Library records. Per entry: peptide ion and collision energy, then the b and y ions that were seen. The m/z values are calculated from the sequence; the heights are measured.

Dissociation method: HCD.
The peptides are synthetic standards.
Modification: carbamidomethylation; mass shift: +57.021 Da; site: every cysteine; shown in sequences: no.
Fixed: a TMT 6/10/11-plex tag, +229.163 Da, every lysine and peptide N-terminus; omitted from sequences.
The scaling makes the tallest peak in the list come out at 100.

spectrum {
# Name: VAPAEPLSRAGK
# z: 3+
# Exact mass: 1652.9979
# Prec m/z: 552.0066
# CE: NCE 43
MZ | height | Ion
329.239 | 100 | b1
330.721 | 3 | y4++
374.237 | 6 | y5++
376.276 | 16 | y1
400.276 | 99 | b2
433.297 | 37 | y2
479.306 | 99 | y7++
497.328 | 8 | b3
504.334 | 54 | y3
543.827 | 2 | y8++
568.366 | 38 | b4
575.843 | 6 | b9++
579.346 | 5 | y9++
627.872 | 62 | y10++
660.435 | 2 | y4
663.391 | 49 | y11++
697.408 | 79 | b5
747.467 | 3 | y5
794.461 | 3 | b6
957.604 | 15 | y7
994.577 | 2 | b8
1086.647 | 3 | y8
1157.684 | 4 | y9
1254.737 | 5 | y10
1325.774 | 3 | y11
}

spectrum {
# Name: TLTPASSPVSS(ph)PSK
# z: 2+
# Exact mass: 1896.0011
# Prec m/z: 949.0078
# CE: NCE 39
MZ | height | Ion
331.218 | 47 | b1
376.276 | 27 | y1
444.302 | 63 | b2
463.308 | 6 | y2
545.350 | 100 | b3
560.361 | 91 | y3
713.440 | 14 | b5
800.472 | 14 | b6
814.391 | 1 | y5
887.504 | 19 | b7
984.556 | 1 | b8
1010.512 | 1 | y7
1083.625 | 8 | b9
1170.657 | 1 | b10
1352.666 | 1 | y11
}

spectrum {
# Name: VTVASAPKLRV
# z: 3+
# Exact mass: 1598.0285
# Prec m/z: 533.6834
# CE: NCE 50
MZ | height | Ion
118.086 | 2 | y1
274.187 | 6 | y2
329.239 | 63 | b1
387.271 | 18 | y3
421.295 | 5 | y5++
430.286 | 100 | b2
456.813 | 5 | y6++
500.329 | 8 | y7++
529.355 | 87 | b3
535.848 | 11 | y8++
600.392 | 68 | b4
606.889 | 4 | b8++
635.906 | 13 | y10++
687.424 | 41 | b5
758.461 | 14 | b6
841.582 | 15 | y5
912.619 | 8 | y6
999.651 | 13 | y7
1070.688 | 25 | y8
1169.757 | 7 | y9
1270.804 | 7 | y10
}

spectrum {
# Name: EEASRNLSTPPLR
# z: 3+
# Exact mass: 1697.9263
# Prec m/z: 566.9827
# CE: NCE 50
MZ | height | Ion
175.119 | 100 | y1
193.132 | 1 | y3++
241.658 | 2 | y4++
288.203 | 5 | y2
359.213 | 32 | b1
385.256 | 18 | y3
401.716 | 16 | b5++
458.738 | 26 | b6++
482.309 | 42 | y4
488.255 | 53 | b2
515.280 | 9 | b7++
558.796 | 18 | b8++
559.292 | 42 | b3
583.356 | 7 | y5
606.346 | 1 | y11++
609.320 | 7 | b9++
646.325 | 18 | b4
670.388 | 17 | y6
783.472 | 6 | y7
802.426 | 2 | b5
897.515 | 5 | y8
916.469 | 2 | b6
1116.585 | 1 | b8
}

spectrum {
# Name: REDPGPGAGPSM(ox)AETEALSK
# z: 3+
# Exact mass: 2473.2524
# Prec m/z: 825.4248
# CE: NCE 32
MZ | height | Ion
315.674 | 21 | b3++
376.276 | 13 | y1
386.271 | 4 | b1
441.238 | 2 | b6++
463.308 | 37 | y2
469.748 | 3 | b7++
505.267 | 4 | b8++
515.314 | 3 | b2
533.778 | 6 | b9++
576.392 | 22 | y3
582.304 | 2 | b10++
625.820 | 7 | b11++
630.341 | 100 | b3
647.429 | 26 | y4
699.338 | 9 | b12++
704.863 | 4 | y11++
733.374 | 3 | y12++
734.856 | 5 | b13++
768.892 | 1 | y13++
776.472 | 14 | y5
784.415 | 4 | b5
799.378 | 13 | b14++
845.930 | 7 | y15++
849.901 | 5 | b15++
874.440 | 2 | y16++
877.519 | 18 | y6
914.423 | 10 | b16++
922.967 | 37 | y17++
938.489 | 2 | b7
949.941 | 6 | b17++
1006.562 | 7 | y7
1009.526 | 3 | b8
1049.999 | 1 | b19++
1066.548 | 4 | b9
1077.599 | 6 | y8
}

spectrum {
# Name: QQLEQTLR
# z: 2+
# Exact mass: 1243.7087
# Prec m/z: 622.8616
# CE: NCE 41
MZ | height | Ion
175.119 | 100 | y1
288.203 | 16 | y2
358.229 | 50 | b1
389.251 | 8 | y3
444.251 | 1 | y7++
486.287 | 77 | b2
517.309 | 32 | y4
599.371 | 49 | b3
646.352 | 10 | y5
728.414 | 59 | b4
759.436 | 13 | y6
856.473 | 29 | b5
887.495 | 18 | y7
957.520 | 11 | b6
}

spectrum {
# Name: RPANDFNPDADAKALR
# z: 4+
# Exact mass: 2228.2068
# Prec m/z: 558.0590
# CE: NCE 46
MZ | height | Ion
175.119 | 95 | y1
193.639 | 10 | b1++
242.166 | 2 | b2++
277.684 | 15 | b3++
288.203 | 8 | y2
334.706 | 11 | b4++
358.753 | 4 | y4++
359.240 | 11 | y3
386.271 | 26 | b1
392.219 | 100 | b5++
394.271 | 83 | y5++
465.753 | 13 | b6++
483.324 | 4 | b2
487.303 | 59 | y7++
522.775 | 28 | b7++
544.817 | 15 | y8++
554.361 | 7 | b3
571.301 | 3 | b8++
593.343 | 30 | y9++
628.815 | 7 | b9++
650.365 | 4 | y10++
668.404 | 4 | b4
721.847 | 3 | b11++
723.899 | 3 | y11++
781.412 | 6 | y12++
783.431 | 12 | b5
787.535 | 7 | y5
930.500 | 5 | b6
973.599 | 6 | y7
1044.542 | 4 | b7
1185.679 | 4 | y9
}

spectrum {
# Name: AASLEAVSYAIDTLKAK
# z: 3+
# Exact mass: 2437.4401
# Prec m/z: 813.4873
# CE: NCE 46
MZ | height | Ion
301.207 | 49 | b1
372.244 | 35 | b2
376.276 | 33 | y1
402.789 | 2 | y3++
447.313 | 22 | y2
459.276 | 62 | b3
509.855 | 4 | y5++
572.361 | 42 | b4
659.429 | 2 | y8++
701.403 | 100 | b5
772.440 | 57 | b6
804.571 | 6 | y3
871.509 | 16 | b7
917.655 | 3 | y4
958.541 | 12 | b8
1018.703 | 6 | y5
1121.604 | 2 | b9
1133.729 | 3 | y6
1192.641 | 3 | b10
}

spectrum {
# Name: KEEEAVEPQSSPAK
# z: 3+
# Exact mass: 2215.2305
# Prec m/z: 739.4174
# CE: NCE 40
MZ | height | Ion
272.686 | 15 | y3++
294.218 | 2 | b1++
316.202 | 1 | y4++
358.739 | 8 | b2++
376.276 | 46 | y1
423.260 | 17 | b3++
447.313 | 22 | y2
472.274 | 3 | y7++
487.782 | 79 | b4++
523.300 | 93 | b5++
544.366 | 100 | y3
572.834 | 41 | b6++
587.428 | 9 | b1
631.398 | 31 | y4
637.356 | 42 | b7++
685.882 | 6 | b8++
716.471 | 6 | b2
718.430 | 45 | y5
749.911 | 2 | b9++
845.513 | 8 | b3
846.488 | 10 | y6
943.541 | 27 | y7
974.556 | 23 | b4
1045.593 | 30 | b5
1072.584 | 3 | y8
1144.661 | 15 | b6
1273.704 | 14 | b7
}

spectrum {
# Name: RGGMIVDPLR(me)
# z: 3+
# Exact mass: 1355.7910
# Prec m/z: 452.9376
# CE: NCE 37
MZ | height | Ion
189.135 | 50 | y1
193.639 | 2 | b1++
200.139 | 4 | y3++
250.661 | 3 | b3++
302.219 | 6 | y2
316.181 | 14 | b4++
372.723 | 17 | b5++
386.271 | 1 | b1
399.271 | 100 | y3
422.257 | 10 | b6++
479.771 | 94 | b7++
500.314 | 2 | b3
514.298 | 11 | y4
528.297 | 8 | b8++
584.839 | 1 | b9++
613.367 | 9 | y5
631.355 | 9 | b4
726.451 | 2 | y6
744.439 | 7 | b5
843.507 | 2 | b6
958.534 | 5 | b7
}

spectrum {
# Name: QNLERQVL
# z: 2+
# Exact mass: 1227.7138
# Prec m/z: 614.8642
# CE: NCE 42
MZ | height | Ion
132.102 | 17 | y1
231.170 | 24 | y2
358.229 | 59 | b1
359.229 | 7 | y3
435.753 | 82 | b5++
436.253 | 29 | y7++
472.272 | 100 | b2
499.783 | 29 | b6++
515.330 | 38 | y4
549.317 | 12 | b7++
585.356 | 81 | b3
644.373 | 12 | y5
714.398 | 78 | b4
757.457 | 11 | y6
870.500 | 18 | b5
871.500 | 33 | y7
}

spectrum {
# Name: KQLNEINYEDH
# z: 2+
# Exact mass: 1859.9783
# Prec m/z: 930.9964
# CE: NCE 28
MZ | height | Ion
156.077 | 24 | y1
271.104 | 15 | y2
400.146 | 5 | y3
536.332 | 5 | b5++
563.210 | 7 | y4
587.428 | 7 | b1
592.874 | 4 | b6++
649.895 | 16 | b7++
677.253 | 12 | y5
715.487 | 3 | b2
731.427 | 10 | b8++
790.337 | 4 | y6
795.948 | 18 | b9++
828.571 | 2 | b3
853.462 | 100 | b10++
942.614 | 3 | b4
1033.422 | 3 | y8
1071.656 | 8 | b5
1184.740 | 10 | b6
1298.783 | 6 | b7
1461.847 | 5 | b8
1590.889 | 4 | b9
1705.916 | 6 | b10
}